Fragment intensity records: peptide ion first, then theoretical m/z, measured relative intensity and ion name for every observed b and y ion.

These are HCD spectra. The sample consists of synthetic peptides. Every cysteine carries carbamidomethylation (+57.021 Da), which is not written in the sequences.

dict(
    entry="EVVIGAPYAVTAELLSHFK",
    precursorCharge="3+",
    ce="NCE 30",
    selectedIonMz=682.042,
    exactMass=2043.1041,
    mz_values=[147.113, 229.118, 328.187, 518.272, 738.398, 773.917, 802.428, 858.970, 908.504, 944.520, 1045.568, 1144.636, 1215.673, 1475.789],
    intensity_values=[6, 79, 29, 14, 100, 10, 56, 27, 10, 18, 34, 13, 12, 20],
    ion=["y1", "b2", "b3", "y4", "y13++", "y14++", "y15++", "y16++", "y17++", "y8", "y9", "y10", "y11", "y13"]
)

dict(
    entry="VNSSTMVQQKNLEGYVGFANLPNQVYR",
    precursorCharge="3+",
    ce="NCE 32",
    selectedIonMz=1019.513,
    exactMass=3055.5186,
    mz_values=[175.119, 214.119, 301.151, 338.182, 388.706, 437.251, 620.271, 679.352, 719.339, 730.364, 776.405, 889.489, 975.456, 1003.532, 1074.569, 1221.637, 1278.659, 1377.727],
    intensity_values=[17, 10, 9, 14, 5, 3, 5, 6, 5, 5, 100, 13, 4, 30, 31, 14, 59, 12],
    ion=["y1", "b2", "b3", "y2", "y6++", "y3", "b6", "y5", "b7", "b13++", "y6", "y7", "b9", "y8", "y9", "y10", "y11", "y12"]
)

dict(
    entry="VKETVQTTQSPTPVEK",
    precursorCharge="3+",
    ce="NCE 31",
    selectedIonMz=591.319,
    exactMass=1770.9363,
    mz_values=[147.113, 228.171, 236.642, 276.155, 335.692, 343.198, 357.213, 375.224, 379.208, 393.721, 443.237, 444.245, 458.261, 472.277, 493.761, 508.275, 544.285, 551.791, 557.329, 573.324, 600.317, 608.314, 670.377, 685.388, 757.409, 786.436, 836.941, 885.468, 887.483, 986.515, 1015.542, 1087.563, 1102.574],
    intensity_values=[10, 16, 1, 13, 35, 10, 8, 2, 13, 7, 4, 6, 12, 67, 4, 2, 1, 10, 19, 12, 1, 3, 100, 17, 93, 14, 3, 32, 12, 13, 5, 8, 4],
    ion=["y1", "b2", "y4++", "y2", "y6++", "b6++", "b3", "y3", "y7++", "b7++", "y8++", "b8++", "b4", "y4", "y9++", "b9++", "y10++", "b10++", "b5", "y5", "b11++", "y11++", "y6", "b6", "y7", "b7", "y15++", "y8", "b8", "y9", "b9", "y10", "b10"]
)

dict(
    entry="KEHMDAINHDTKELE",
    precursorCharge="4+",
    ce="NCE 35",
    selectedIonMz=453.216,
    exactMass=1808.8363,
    mz_values=[148.060, 198.106, 258.145, 261.145, 321.139, 356.658, 395.204, 436.211, 474.226, 493.233, 518.282, 526.244, 549.775, 561.254, 585.293, 596.264, 619.330, 641.271, 642.807, 646.788, 712.308, 734.357, 825.392, 871.416],
    intensity_values=[100, 4, 5, 24, 11, 8, 36, 14, 22, 9, 6, 5, 6, 4, 7, 10, 16, 6, 8, 15, 12, 10, 7, 5],
    ion=["y1", "b3++", "b2", "y2", "b5++", "b6++", "b3", "y7++", "b12+++", "y8++", "y4", "b4", "y9++", "y14+++", "y10++", "b10++", "y5", "b5", "y11++", "b11++", "b6", "y6", "b7", "y7"]
)

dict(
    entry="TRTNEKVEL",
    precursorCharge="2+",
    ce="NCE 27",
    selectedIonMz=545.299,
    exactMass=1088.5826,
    mz_values=[261.145, 360.213, 365.696, 415.230, 473.247, 479.751, 602.289, 730.384, 731.393, 829.453],
    intensity_values=[16, 10, 11, 55, 7, 100, 37, 60, 20, 66],
    ion=["y2", "y3", "b6++", "b7++", "b4", "b8++", "b5", "b6", "y6", "b7"]
)